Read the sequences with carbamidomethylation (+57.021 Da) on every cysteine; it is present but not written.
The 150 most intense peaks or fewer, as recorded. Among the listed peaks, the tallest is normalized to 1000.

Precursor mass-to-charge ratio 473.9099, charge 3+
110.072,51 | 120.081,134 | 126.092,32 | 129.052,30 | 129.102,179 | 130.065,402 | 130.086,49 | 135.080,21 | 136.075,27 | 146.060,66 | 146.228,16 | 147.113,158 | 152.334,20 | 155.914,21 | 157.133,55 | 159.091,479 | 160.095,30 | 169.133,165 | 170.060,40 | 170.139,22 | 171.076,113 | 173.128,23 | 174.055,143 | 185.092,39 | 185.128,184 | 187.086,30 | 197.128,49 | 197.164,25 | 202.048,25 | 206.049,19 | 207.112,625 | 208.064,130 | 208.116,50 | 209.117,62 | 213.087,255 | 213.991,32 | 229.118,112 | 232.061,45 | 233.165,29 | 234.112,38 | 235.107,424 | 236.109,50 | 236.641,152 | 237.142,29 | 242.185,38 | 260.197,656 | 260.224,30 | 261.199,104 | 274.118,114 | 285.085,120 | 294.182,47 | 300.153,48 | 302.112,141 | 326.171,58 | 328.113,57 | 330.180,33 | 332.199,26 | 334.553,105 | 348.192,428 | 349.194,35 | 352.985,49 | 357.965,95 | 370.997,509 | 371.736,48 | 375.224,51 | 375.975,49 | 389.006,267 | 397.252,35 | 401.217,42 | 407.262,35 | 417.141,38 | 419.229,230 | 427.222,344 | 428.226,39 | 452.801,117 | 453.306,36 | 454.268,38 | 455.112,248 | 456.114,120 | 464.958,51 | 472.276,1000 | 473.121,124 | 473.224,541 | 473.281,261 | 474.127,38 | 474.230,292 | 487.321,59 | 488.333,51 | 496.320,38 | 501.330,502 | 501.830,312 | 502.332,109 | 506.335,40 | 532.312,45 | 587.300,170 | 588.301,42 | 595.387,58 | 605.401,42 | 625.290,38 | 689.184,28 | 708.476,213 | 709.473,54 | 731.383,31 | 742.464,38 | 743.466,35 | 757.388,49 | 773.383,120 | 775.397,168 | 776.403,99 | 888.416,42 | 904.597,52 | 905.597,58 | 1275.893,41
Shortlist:
#1 SFLALDWDPDLK | almost certain, 99%
Molecular formula: C67H98N14O20
Calculated mass: 1418.7082 Da
Mass error: -0.2 ppm
Share of listed intensity explained: 49%
Bonds covered: 10 of 11
Protein: Ubiquitin carboxyl-terminal hydrolase 15 (USP15, Q9Y4E8)
Protein positions: 747-758
Species: Homo sapiens
Observed mass: 1418.708 Da
Order taken from the database: S1-F2
Interpreted peaks: {"120.081": "imm F", "129.102": "y1-18", "130.086": "y1-17", "147.113": "y1", "157.133": "LA-28 internal", "159.091": "imm W", "160.095": "imm W iso1", "185.092": "DP-28 internal", "185.128": "LA internal", "207.112": "a2", "208.116": "a2 iso1", "213.087": "DP internal", "229.118": "LD internal", "235.107": "b2", "236.109": "b2 iso1", "236.641": "y4^2", "237.142": "y4^2 iso1", "242.185": "y2-18", "260.197": "y2", "261.199": "y2 iso1", "274.118": "DW-28 internal", "300.153": "ALD internal", "302.112": "DW internal", "326.171": "PDL internal", "328.113": "DPD internal", "330.180": "b3-18", "332.199": "FLA internal", "348.192": "b3", "349.194": "b3 iso1", "375.224": "y3", "401.217": "b4-18", "417.141": "DWD internal", "419.229": "b4", "454.268": "y4-18", "472.276": "y4", "473.281": "y4 iso1", "532.312": "b5", "587.300": "y5", "588.301": "y5 iso1", "773.383": "y6", "888.416": "y7"}

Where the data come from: The specimen is from Homo sapiens. Digestion of the proteins employed trypsin. Fragmentation method: HCD.